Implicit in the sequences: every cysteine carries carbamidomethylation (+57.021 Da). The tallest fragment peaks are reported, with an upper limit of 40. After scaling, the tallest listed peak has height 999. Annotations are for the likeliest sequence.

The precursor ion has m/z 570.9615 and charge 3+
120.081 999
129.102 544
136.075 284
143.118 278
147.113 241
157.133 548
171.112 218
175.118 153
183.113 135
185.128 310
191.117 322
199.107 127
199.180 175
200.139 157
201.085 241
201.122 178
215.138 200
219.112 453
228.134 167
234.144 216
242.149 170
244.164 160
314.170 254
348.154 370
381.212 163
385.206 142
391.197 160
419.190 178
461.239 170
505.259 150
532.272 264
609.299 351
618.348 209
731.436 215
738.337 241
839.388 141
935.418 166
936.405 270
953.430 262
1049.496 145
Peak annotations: 120.081 imm F; 129.102 y1-H2O; 147.113 y1; 157.133 a2; 185.128 b2; 191.117 int AF-CO; 200.139 int LN-CO; 201.085 int AE; 219.112 int AF; 228.134 int LN; 234.144 y2; 314.170 int AEI; 348.154 int FAE; 381.212 y3; 419.190 int AFAE; 461.239 int FAEI; 532.272 b5; 609.299 y5; 738.337 y6; 839.388 y7; 935.418 y8-H2O; 936.405 y8-NH3; 953.430 y8; 1049.496 y9-NH3
Matches:
1. LAFAEILNTENNFSK [high, 99%]
PTMs: none
Precursor mass error: +0.1 ppm
Matched intensity: 71%
Bonds covered: 9 of 14

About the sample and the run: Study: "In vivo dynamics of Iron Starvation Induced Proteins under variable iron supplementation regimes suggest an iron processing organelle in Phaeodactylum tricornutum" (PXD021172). Organism of origin: Phaeodactylum tricornutum. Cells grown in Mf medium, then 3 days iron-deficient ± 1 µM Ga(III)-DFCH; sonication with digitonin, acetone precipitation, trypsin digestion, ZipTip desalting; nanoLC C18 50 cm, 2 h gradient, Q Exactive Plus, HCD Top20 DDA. Recorded for this sample: material: cells. Proteins were digested with trypsin. For these measurements the instrument was Q Exactive Plus.